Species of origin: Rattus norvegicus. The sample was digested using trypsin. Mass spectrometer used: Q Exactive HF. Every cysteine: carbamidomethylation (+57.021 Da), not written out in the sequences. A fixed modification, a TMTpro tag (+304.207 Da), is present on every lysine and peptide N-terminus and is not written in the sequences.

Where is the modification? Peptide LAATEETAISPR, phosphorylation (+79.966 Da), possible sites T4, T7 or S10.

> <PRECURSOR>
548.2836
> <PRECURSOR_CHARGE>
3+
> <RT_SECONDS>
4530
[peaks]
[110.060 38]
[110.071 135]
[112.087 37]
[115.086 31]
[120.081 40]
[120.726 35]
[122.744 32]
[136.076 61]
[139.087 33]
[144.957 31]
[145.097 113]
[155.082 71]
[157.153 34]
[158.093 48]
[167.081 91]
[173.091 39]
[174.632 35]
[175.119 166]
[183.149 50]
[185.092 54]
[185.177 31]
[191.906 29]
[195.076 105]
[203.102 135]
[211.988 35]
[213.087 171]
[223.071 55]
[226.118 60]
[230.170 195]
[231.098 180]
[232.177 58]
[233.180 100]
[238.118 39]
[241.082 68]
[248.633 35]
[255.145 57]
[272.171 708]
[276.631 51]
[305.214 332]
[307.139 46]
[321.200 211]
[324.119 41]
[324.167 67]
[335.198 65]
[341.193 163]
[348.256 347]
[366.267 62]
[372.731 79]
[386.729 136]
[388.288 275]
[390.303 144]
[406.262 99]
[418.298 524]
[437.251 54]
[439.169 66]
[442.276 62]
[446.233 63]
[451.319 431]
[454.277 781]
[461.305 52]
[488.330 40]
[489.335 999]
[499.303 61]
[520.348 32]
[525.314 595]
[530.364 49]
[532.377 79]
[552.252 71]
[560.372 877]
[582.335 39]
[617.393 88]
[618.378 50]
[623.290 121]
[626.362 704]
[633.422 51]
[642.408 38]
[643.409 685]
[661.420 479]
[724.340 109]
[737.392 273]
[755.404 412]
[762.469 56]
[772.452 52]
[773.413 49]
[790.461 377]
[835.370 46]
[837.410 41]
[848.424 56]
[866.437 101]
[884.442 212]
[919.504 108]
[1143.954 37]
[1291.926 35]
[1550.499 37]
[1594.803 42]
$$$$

Take y3 at 439.169, y4 at 552.252 and y5 at 623.290: this evidence fits S10 and not T7. The fragment evidence, y5 at 623.290, b4 at 661.420 and b5 at 790.461, agrees with S10 but not with T4. LAATEETAIS[+79.9663]PR, with S10 as the site.

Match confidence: secure
Marked peaks: 175.119 = y1, 272.171 = y2, 439.169 = y3, 552.252 = y4, 276.631 = y4^2+, 623.290 = y5, 724.340 = y6, 418.298 = b1, 489.335 = b2, 560.372 = b3, 661.420 = b4, 790.461 = b5, 919.504 = b6, 158.093 = y1-NH3, 255.145 = y2-NH3, 341.193 = y3-H3PO4, 454.277 = y4-H3PO4, 525.314 = y5-H3PO4, 626.362 = y6-H3PO4, 755.404 = y7-H3PO4, 835.370 = y7-H2O, 884.442 = y8-H3PO4, 643.409 = b4-H2O, 772.452 = b5-H2O, 390.303 = a1, 532.377 = a3, 633.422 = a4, 762.469 = a5, 145.097 = int. AT-CO, 155.082 = int. AT-H2O, 173.091 = int. AT, 203.102 = int. TE-CO, 213.087 = int. TE-H2O, 231.098 = int. TE, 112.087 = immonium R-NH3, 305.214 = cleaved tag